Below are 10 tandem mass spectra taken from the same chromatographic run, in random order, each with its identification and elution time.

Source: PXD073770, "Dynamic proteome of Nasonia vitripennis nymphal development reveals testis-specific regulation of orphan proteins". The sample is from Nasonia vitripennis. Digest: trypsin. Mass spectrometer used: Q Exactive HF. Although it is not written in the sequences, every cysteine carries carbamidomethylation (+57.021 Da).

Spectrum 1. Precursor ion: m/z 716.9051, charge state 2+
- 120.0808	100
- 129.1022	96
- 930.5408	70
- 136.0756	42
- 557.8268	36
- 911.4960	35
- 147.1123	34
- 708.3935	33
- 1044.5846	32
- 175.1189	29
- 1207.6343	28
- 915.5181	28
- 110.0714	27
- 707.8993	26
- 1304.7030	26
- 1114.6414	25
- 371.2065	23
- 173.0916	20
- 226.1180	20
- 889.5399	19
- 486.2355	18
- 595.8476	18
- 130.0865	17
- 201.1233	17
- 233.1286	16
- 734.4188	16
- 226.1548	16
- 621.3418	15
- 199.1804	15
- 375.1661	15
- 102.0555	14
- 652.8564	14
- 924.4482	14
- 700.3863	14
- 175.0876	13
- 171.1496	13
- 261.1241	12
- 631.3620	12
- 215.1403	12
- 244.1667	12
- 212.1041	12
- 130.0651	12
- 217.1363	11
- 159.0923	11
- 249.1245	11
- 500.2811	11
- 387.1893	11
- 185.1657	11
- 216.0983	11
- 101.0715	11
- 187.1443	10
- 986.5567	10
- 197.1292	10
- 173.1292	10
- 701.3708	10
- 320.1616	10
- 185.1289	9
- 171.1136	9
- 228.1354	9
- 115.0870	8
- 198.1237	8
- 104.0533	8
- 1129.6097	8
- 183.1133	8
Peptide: KPYNPVLGEIFR (90%)
Explained peaks: 102.0555 Imm-E, 120.0808 Imm-F, 136.0756 Imm-Y, 175.1189 y1, 226.1548 b2, 371.2065 b3-H2O, 375.1661 int. PYN, 486.2355 b4-NH3, 621.3418 y5, 652.8564 y11++, 707.8993 precursor-H2O++, 708.3935 precursor-NH3++, 734.4188 y6, 930.5408 y8, 1044.5846 y9, 1304.7030 y11
Retention time: 65.8 min

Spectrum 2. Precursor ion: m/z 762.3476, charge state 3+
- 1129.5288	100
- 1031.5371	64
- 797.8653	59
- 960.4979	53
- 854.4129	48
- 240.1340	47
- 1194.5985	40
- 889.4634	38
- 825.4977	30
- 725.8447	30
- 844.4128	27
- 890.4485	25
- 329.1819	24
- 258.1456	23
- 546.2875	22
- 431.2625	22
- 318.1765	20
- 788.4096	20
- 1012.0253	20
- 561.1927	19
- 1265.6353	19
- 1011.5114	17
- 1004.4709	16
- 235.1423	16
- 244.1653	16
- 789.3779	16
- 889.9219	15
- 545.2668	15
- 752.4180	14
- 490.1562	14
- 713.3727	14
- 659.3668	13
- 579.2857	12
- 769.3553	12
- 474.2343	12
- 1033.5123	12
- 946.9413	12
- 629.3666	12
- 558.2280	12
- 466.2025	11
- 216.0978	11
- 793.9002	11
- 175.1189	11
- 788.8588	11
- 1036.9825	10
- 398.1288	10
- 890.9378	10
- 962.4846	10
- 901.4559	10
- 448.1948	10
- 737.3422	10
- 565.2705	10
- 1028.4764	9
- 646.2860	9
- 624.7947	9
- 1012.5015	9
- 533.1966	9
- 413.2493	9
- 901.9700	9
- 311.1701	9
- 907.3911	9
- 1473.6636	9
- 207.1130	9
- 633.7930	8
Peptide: GGYDNALGSPSHPGMMGGPMPVR (99%)
Explained peaks: 175.1189 y1, 240.1340 int. LGS-H2O, 258.1456 int. LGS, 329.1819 int. ALGS, 490.1562 b5-NH3, 561.1927 b6-NH3, 565.2705 y11++, 633.7930 y12++, 713.3727 y7, 725.8447 y14++, 769.3553 y15++, 788.8588 y16-H2O++, 797.8653 y16++, 844.4128 y8, 854.4129 y17++, 889.9219 y18++, 946.9413 y19++, 1004.4709 y20++, 1129.5288 y11
Retention time: 55.8 min

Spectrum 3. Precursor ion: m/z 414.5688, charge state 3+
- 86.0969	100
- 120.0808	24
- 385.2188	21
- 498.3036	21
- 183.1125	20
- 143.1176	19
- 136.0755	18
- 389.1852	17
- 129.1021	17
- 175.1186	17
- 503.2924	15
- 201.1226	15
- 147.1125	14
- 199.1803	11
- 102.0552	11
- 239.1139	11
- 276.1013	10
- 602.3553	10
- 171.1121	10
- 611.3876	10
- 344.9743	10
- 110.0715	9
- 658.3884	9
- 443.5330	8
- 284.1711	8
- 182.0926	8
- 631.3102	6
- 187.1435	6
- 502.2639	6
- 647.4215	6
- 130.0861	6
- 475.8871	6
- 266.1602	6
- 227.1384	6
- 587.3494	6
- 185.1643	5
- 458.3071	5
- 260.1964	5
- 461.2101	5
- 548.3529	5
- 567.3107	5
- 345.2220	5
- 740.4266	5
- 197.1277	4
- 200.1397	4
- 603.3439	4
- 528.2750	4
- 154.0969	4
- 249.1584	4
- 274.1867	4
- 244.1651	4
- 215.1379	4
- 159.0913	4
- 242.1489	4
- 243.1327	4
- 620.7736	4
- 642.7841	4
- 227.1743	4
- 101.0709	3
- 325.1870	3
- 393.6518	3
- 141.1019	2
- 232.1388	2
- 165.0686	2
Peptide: M[+15.9949]QLLEIITHK (99%)
Explained peaks: 86.0969 Imm-L/I, 101.0709 Imm-Q, 102.0552 Imm-E, 110.0715 Imm-H, 129.1021 y1-H2O, 130.0861 y1-NH3, 147.1125 y1, 266.1602 y2-H2O, 276.1013 b2, 284.1711 y2, 325.1870 b3-CH4SO, 385.2188 y3, 389.1852 b3, 498.3036 y4, 502.2639 b4, 567.3107 b5-CH4SO, 611.3876 y5, 631.3102 b5, 740.4266 y6
Retention time: 55.1 min

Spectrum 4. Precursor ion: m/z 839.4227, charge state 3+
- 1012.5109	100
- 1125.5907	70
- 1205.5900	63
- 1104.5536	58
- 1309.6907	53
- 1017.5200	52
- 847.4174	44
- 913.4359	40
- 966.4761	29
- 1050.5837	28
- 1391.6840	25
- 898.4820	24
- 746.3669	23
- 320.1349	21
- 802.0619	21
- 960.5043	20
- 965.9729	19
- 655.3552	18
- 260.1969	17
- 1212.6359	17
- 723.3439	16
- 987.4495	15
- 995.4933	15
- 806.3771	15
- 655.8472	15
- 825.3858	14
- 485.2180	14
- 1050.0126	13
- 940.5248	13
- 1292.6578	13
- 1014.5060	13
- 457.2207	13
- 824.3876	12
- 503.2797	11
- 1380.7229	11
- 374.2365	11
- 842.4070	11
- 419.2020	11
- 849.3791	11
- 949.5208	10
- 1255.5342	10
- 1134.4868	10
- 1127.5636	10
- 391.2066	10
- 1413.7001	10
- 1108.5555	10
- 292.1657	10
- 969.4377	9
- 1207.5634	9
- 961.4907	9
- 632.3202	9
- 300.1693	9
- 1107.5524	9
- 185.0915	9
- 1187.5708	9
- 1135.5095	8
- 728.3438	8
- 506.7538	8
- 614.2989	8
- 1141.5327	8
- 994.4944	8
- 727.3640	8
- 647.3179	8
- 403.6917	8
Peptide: ANNGKELDAVLWTSGLTNEENLK (99%)
Explained peaks: 260.1969 y2, 300.1693 int. LW, 374.2365 y3, 457.2207 b9++, 503.2797 y4, 506.7538 b10++, 614.2989 b6, 632.3202 y5, 727.3640 b7, 728.3438 y6-H2O, 746.3669 y6, 824.3876 b8-H2O, 825.3858 b8-NH3, 842.4070 b8, 847.4174 y7, 913.4359 b9, 960.5043 y8, 994.4944 b10-H2O, 995.4933 b10-NH3, 1012.5109 b10, 1017.5200 y9, 1104.5536 y10, 1108.5555 b11-NH3, 1125.5907 b11, 1187.5708 y11-H2O, 1205.5900 y11, 1391.6840 y12
Another precursor seems to contribute: HQDQTLTYM[+15.9949]APSINGGYFSIVR (3+, m/z 838.74): 723.3439 b6, 898.4820 y8, 987.4495 b8, 1134.4868 b9, 1212.6359 y11, 1309.6907 y12, 1380.7229 y13
Retention time: 74.6 min

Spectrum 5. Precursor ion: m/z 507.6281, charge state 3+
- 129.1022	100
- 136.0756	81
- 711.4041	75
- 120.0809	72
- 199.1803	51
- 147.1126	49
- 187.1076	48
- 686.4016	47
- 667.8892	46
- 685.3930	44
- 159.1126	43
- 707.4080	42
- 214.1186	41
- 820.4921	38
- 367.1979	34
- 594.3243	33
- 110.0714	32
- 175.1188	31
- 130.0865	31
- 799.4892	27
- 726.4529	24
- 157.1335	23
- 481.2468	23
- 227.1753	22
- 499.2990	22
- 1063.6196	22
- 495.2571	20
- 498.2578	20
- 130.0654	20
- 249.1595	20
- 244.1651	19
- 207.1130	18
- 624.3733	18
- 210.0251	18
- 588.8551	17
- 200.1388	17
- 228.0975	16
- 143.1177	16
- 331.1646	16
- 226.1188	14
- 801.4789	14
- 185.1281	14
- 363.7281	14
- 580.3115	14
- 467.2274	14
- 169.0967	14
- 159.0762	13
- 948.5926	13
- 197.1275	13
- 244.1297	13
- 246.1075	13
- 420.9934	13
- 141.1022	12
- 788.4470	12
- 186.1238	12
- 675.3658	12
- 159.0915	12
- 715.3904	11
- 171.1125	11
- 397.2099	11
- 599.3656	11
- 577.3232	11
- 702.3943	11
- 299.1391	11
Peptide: VSSALDKIIVQGYK (99%)
Explained peaks: 129.1022 y1-H2O, 130.0865 y1-NH3, 136.0756 Imm-Y, 147.1126 y1, 159.1126 a2, 169.0967 b2-H2O, 187.1076 b2, 228.0975 int. SSA-H2O, 246.1075 int. SSA, 367.1979 y3, 495.2571 y4, 588.8551 y10++, 594.3243 y5, 624.3733 y11++, 667.8892 y12++, 702.3943 y13-H2O++, 707.4080 y6, 711.4041 y13++, 820.4921 y7, 948.5926 y8, 1063.6196 y9
Retention time: 56.1 min

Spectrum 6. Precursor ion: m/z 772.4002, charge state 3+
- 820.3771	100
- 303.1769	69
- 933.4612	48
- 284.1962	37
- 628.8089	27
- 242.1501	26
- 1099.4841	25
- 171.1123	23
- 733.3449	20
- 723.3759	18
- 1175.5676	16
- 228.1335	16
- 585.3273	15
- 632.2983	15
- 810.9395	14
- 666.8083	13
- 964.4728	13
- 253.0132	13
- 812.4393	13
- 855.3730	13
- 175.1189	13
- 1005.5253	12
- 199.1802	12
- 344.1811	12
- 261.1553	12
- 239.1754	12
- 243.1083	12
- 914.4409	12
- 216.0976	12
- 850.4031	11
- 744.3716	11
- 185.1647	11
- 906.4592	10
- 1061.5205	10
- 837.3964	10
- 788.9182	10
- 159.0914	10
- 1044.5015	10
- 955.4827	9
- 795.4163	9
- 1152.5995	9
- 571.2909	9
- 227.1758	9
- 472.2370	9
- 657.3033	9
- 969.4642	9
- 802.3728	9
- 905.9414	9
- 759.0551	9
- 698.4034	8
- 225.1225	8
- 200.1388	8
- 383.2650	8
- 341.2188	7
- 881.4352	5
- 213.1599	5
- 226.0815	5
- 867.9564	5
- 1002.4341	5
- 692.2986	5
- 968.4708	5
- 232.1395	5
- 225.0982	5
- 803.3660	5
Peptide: LQTELLNLSQNQISTNQENK (99%)
Explained peaks: 225.1225 b2-NH3, 242.1501 b2, 261.1553 y2, 341.2188 int. LLN, 344.1811 int. TEL, 472.2370 b4, 585.3273 b5, 632.2983 y5, 698.4034 b6, 733.3449 y6, 795.4163 b7-NH3, 802.3728 y7-H2O, 812.4393 b7, 820.3771 y7, 933.4612 y8, 1044.5015 y9-NH3, 1061.5205 y9, 1175.5676 y10
Retention time: 66.0 min

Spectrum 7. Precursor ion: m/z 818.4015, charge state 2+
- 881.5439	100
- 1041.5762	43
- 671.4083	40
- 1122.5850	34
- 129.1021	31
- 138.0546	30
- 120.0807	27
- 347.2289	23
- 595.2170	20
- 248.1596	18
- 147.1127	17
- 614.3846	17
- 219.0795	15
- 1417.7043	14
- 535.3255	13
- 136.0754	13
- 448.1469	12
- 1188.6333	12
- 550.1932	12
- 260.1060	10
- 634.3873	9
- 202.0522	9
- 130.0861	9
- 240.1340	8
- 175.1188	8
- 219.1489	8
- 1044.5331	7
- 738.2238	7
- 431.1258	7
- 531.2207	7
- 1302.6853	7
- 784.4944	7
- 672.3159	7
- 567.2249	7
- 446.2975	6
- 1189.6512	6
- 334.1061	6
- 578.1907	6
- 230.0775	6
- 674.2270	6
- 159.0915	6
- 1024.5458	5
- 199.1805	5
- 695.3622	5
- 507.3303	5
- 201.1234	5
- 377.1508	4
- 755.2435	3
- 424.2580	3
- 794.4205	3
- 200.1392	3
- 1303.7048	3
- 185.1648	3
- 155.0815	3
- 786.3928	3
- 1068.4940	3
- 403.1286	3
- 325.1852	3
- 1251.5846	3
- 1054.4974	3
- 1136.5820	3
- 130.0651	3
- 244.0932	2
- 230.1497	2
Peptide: AM[+15.9949]DNFCPLGPAVVTK (90%)
Explained peaks: 120.0807 Imm-F, 129.1021 y1-H2O, 130.0861 y1-NH3, 147.1127 y1, 155.0815 b2-CH4SO, 201.1234 int. VT, 219.0795 b2, 230.0775 int. DN, 230.1497 y2-H2O, 248.1596 y2, 325.1852 int. GPAV, 334.1061 b3, 347.2289 y3, 431.1258 b4-NH3, 446.2975 y4, 448.1469 b4, 531.2207 b5-CH4SO, 535.3255 int. PLGPAV, 567.2249 a5, 578.1907 b5-NH3, 595.2170 b5, 614.3846 y6, 671.4083 y7, 738.2238 b6-NH3, 755.2435 b6, 784.4944 y8, 786.3928 precursor-CH4SO++, 881.5439 y9, 1024.5458 y10-NH3, 1041.5762 y10, 1188.6333 y11, 1302.6853 y12, 1417.7043 y13
Retention time: 60.8 min

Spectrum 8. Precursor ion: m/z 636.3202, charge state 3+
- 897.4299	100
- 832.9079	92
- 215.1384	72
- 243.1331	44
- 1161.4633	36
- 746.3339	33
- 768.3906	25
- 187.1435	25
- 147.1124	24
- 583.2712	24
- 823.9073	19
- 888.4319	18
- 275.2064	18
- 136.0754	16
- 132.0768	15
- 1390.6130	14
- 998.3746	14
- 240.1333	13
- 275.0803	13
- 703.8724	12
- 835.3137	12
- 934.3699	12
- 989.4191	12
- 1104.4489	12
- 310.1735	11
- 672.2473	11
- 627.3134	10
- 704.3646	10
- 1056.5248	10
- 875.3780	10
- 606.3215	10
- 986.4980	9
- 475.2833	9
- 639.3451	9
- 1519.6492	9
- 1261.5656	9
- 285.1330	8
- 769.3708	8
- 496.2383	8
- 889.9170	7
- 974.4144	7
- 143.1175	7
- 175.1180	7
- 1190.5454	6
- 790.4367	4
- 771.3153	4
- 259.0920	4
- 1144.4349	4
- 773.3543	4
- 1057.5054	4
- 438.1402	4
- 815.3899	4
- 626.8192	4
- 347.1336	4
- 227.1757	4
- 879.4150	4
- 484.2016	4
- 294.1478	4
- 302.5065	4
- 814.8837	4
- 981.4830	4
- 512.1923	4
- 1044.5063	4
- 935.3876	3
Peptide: IEEEEERTTALMAEKK (99%)
Explained peaks: 147.1124 y1, 215.1384 a2, 243.1331 b2, 259.0920 int. EE, 275.2064 y2, 475.2833 y4, 606.3215 y5, 639.3451 y11++, 703.8724 y12++, 768.3906 y13++, 823.9073 y14-H2O++, 832.9079 y14++, 888.4319 y15-H2O++, 897.4299 y15++
Retention time: 29.1 min

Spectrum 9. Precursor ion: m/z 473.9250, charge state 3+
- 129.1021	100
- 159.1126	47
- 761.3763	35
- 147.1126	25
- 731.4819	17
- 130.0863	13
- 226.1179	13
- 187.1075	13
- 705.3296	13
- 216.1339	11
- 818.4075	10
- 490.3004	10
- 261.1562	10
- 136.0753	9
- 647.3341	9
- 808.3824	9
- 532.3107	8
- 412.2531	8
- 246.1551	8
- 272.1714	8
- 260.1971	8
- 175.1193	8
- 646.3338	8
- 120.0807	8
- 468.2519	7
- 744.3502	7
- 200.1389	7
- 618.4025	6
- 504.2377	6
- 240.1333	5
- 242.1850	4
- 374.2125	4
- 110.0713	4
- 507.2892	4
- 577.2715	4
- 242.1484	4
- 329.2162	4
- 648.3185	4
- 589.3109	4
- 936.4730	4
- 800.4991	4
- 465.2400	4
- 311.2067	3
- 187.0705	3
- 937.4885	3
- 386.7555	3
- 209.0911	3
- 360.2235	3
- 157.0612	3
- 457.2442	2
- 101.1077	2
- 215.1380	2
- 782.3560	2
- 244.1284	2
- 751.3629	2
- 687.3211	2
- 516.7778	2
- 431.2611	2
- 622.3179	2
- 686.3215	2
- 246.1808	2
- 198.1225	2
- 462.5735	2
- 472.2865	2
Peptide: KNIQKGEDFVNK (99%)
Explained peaks: 101.1077 a1, 120.0807 Imm-F, 129.1021 y1-H2O, 130.0863 y1-NH3, 147.1126 y1, 226.1179 b2-NH3, 244.1284 y2-NH3, 261.1562 y2, 360.2235 y3, 457.2442 b8++, 468.2519 precursor-NH3+++, 507.2892 y4, 589.3109 y10++, 622.3179 y5, 646.3338 y11++, 751.3629 y6, 808.3824 y7, 936.4730 y8
Another precursor seems to contribute: SKIKPFVK (2+, m/z 473.81): 216.1339 b2, 246.1808 y2, 329.2162 b3, 490.3004 y4, 731.4819 y6, 800.4991 b7
Retention time: 14.8 min

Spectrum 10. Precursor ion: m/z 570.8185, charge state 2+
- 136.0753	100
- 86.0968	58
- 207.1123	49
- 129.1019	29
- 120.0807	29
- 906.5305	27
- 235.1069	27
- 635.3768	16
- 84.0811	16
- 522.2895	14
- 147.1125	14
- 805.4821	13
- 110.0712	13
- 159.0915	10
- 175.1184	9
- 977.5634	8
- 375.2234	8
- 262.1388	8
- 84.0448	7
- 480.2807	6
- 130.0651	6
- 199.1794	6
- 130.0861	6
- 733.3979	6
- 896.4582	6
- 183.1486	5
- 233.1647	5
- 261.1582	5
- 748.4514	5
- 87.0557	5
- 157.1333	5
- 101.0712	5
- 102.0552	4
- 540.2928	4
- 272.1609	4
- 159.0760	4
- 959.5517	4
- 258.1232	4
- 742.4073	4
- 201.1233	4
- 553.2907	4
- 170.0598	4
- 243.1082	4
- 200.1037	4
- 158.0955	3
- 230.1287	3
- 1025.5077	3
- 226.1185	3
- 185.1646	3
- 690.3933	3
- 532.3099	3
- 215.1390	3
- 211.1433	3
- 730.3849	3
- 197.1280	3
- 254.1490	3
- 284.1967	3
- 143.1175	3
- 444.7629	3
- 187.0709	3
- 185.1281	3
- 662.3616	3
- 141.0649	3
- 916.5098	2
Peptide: YATGILFLDK (99%)
Explained peaks: 84.0811 Imm-K-NH3, 86.0968 Imm-L/I, 120.0807 Imm-F, 129.1019 y1-H2O, 130.0861 y1-NH3, 136.0753 Imm-Y, 141.0649 int. TG-H2O, 147.1125 y1, 159.0760 int. TG, 207.1123 a2, 233.1647 int. LF-CO, 235.1069 b2, 254.1490 int. TGI-H2O, 261.1582 int. LF, 262.1388 y2, 272.1609 int. TGI, 284.1967 int. GIL, 375.2234 y3, 444.7629 y8-H2O++, 480.2807 y9-H2O++, 522.2895 y4, 635.3768 y5, 748.4514 y6, 805.4821 y7, 906.5305 y8, 959.5517 y9-H2O, 977.5634 y9
Retention time: 76.1 min